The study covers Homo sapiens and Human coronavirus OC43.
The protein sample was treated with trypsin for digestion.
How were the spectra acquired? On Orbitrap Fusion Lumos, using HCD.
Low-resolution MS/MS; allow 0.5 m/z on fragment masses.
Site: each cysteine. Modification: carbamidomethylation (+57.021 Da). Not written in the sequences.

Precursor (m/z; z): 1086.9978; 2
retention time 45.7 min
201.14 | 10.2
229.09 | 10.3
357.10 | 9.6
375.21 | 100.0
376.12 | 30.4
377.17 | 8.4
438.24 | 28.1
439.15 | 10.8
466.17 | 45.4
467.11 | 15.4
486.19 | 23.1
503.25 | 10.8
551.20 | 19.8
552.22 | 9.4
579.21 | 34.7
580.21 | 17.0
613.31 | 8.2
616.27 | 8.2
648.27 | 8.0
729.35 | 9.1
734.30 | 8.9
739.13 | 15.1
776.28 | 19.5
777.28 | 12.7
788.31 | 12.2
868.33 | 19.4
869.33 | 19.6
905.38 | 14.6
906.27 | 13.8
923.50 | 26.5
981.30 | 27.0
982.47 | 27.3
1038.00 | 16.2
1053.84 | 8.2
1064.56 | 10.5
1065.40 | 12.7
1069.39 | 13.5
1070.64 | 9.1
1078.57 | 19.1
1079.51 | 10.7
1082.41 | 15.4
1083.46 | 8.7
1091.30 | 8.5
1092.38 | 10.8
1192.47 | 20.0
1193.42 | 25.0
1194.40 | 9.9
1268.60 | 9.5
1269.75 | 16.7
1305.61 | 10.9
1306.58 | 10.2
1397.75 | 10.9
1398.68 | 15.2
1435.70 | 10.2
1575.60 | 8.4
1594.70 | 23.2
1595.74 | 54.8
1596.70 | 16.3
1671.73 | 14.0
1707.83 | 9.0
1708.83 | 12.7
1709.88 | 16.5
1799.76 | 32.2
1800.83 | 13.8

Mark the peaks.
375.21	y3
503.25	y4
616.27	y5
776.28	y6
905.38	y7
1091.30	y8
1192.47	y9
1305.61	y10
1594.70	y12
1707.83	y13
466.17	b4
579.21	b5
739.13	b6
868.33	b7
981.30	b8
1082.41	b9
1268.60	b10
357.10	y3-H2O
486.19	y4-NH3
1065.40	b9-NH3
438.24	a4
551.20	a5
376.12	y3 iso1
467.11	b4 iso1
580.21	b5 iso1
777.28	y6 iso1
1083.46	b9 iso1
1306.58	y10 iso1

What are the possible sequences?
VNDHICEITWECLQPMK
Estimated probability: 99%

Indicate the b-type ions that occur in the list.
b4, b5, b6, b7, b8, b9 and b10.

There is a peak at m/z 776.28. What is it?
The identity of the m/z 776.28 peak is y6: the last 6 residues (CLQPMK), charge 1+.

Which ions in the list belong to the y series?
y3, y4, y5, y6, y7, y8, y9, y10, y12 and y13.